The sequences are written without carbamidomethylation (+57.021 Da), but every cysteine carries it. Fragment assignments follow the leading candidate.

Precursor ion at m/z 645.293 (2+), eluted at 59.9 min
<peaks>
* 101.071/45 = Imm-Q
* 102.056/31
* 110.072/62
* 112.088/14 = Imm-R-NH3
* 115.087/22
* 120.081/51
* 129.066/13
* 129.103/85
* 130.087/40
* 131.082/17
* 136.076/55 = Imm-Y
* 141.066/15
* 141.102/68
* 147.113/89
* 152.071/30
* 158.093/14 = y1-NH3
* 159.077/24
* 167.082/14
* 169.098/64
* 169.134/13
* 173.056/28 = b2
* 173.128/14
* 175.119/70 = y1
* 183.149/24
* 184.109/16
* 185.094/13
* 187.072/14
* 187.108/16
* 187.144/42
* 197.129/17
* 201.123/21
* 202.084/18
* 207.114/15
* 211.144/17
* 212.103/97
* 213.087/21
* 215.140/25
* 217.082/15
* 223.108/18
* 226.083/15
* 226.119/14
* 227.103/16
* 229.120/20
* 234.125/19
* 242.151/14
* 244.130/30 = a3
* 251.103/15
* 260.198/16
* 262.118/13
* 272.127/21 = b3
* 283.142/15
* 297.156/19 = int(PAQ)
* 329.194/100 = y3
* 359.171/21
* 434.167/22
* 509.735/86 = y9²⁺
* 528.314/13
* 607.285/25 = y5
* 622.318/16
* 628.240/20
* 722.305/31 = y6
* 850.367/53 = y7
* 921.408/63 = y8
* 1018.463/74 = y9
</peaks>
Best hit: N[Deamidated]GVPAQDYDGPR - 95%
PTMs: deamidation on N1; Elemental formula: C54H80N16O21; Calculated monoisotopic mass: 1288.5684 Da; Explained intensity: 36%; Cleavages seen: 8 of 11; Protein: Protein disulfide-isomerase (pdi-3, G5ED07); Position in protein: 103-114; Observed mass: 1288.571 Da; Residues the ladder does not order: N1-G2, Y8-D9, G10-P11

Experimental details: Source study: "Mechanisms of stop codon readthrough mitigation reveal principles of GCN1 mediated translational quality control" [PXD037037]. Organisms in this study: Caenorhabditis elegans and Homo sapiens. The study examines how metazoan cells clear proteins made by stop codon readthrough into the 3′UTR, involving the BAG6 chaperone complex and the ribosome collision sensor GCN1. Proteomics covers affinity pull-downs (GFP-Trap interactome and mRNA pull-down of a YFP reporter) from C. elegans and samples from human HEK293 cells. Protease used: trypsin. Run on Q Exactive HF, fragmented with HCD.